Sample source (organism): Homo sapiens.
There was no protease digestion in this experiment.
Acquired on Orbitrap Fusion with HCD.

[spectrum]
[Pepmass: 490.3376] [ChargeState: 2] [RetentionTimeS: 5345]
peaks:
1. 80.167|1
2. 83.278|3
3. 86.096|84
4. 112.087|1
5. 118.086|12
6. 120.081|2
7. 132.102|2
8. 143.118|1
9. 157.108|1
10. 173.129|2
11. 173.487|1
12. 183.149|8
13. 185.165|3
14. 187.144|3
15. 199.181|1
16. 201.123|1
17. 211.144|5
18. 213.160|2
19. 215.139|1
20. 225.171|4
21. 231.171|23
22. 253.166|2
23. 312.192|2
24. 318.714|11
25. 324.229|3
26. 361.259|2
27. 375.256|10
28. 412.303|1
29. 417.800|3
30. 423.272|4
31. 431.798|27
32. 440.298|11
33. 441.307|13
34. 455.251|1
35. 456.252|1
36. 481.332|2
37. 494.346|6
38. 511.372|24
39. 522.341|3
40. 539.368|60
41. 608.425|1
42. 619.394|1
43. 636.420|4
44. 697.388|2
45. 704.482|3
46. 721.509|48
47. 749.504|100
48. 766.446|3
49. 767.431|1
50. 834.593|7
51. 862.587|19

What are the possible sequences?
{"RLLGVPIIV": "99%"}

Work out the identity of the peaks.
118.086 -> y1; 231.171 -> y2; 441.307 -> y4; 440.298 -> b4; 539.368 -> b5; 636.420 -> b6; 318.714 -> b6²⁺; 749.504 -> b7; 375.256 -> b7²⁺; 862.587 -> b8; 431.798 -> b8²⁺; 213.160 -> y2-H2O; 253.166 -> b2-NH3; 423.272 -> b4-NH3; 522.341 -> b5-NH3; 619.394 -> b6-NH3; 412.303 -> a4; 511.372 -> a5; 608.425 -> a6; 721.509 -> a7; 834.593 -> a8; 481.332 -> parent-H2O²⁺; 183.149 -> int(PI-CO); 211.144 -> int(PI); 324.229 -> int(PII); 86.096 -> Imm-L/I; 112.087 -> Imm-R-NH3